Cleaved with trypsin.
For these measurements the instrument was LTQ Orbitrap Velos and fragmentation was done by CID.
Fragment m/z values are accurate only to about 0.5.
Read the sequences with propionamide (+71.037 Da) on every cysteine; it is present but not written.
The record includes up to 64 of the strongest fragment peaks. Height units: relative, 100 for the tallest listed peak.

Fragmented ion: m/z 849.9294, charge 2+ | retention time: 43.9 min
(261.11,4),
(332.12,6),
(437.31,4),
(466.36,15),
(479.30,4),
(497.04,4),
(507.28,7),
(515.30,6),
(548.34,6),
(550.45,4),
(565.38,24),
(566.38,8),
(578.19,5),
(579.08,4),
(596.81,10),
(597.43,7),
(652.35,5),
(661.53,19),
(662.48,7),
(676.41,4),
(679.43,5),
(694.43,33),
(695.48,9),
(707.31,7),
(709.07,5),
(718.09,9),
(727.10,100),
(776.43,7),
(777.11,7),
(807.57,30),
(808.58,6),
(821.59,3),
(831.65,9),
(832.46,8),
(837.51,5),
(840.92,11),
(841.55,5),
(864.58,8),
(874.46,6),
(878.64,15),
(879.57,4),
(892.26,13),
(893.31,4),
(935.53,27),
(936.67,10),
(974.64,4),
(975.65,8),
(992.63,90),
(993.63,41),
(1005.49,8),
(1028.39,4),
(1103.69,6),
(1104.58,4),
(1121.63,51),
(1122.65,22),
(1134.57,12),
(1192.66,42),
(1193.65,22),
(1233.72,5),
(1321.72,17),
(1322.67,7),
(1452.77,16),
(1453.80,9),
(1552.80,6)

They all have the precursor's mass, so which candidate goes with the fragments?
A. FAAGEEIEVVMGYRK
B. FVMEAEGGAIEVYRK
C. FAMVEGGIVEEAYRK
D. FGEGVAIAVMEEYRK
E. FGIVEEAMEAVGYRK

Answer: B

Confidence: 0.99
Ions assigned:
y3 466.36
a4 479.30
y9²⁺ 497.04
b4 507.28
y4-NH3 548.34
a5 550.45
y4 565.38
y4+i 566.38
b5 578.19
y11²⁺ 596.81
y12-H2O²⁺ 652.35
y12²⁺ 661.53
y5-H2O 676.41
a6 679.43
y5 694.43
y5+i 695.48
b6 707.31
y13-H2O²⁺ 718.09
y13²⁺ 727.10
y14²⁺ 776.43
y6 807.57
y6+i 808.58
prec-H2O²⁺ 840.92
b9-H2O 874.46
y7 878.64
y7+i 879.57
y8 935.53
y8+i 936.67
y9-H2O 974.64
y9-NH3 975.65
y9 992.63
y9+i 993.63
b10 1005.49
y10-H2O 1103.69
y10 1121.63
y10+i 1122.65
b11 1134.57
y11 1192.66
y11+i 1193.65
b12 1233.72
y12 1321.72
y12+i 1322.67
y13 1452.77
y13+i 1453.80
b14 1552.80